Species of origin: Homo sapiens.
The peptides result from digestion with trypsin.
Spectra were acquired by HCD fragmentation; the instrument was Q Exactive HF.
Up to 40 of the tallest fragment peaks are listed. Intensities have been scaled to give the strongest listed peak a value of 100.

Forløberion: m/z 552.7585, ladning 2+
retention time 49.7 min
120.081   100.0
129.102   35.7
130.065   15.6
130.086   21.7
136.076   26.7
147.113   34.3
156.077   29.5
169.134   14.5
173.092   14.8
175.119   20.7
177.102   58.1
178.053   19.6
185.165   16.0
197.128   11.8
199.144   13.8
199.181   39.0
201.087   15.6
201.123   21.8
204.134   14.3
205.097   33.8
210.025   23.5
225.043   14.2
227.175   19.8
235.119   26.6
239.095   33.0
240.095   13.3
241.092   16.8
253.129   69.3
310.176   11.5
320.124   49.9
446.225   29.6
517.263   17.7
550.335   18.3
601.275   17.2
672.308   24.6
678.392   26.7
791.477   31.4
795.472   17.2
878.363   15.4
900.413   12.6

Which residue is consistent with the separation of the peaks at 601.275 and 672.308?
Gap 71.033: alanine (A), residue mass 71.037.

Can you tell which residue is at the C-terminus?
The residue is histidine (H).

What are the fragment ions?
{"Imm-F": 120.08, "y1": 156.08, "a2": 177.10, "b2": 205.10, "y2-H2O": 235.12, "y2": 253.13, "b3": 320.12, "y5": 601.28, "y6": 672.31, "y8": 900.41}

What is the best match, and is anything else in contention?
GFDLASFNPH (prob. 99%)

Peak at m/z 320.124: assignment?
At m/z 320.124: b3, corresponding to the first 3 residues (GFD), charge 1+.

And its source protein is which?
Serum paraoxonase/arylesterase 2 (PON2, Q15165), residues 105 to 114.

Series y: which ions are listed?
y1, y2, y5, y6 and y8.

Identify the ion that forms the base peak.
The peak at m/z 120.081 is assigned to Imm-F, which represents the immonium ion of phenylalanine.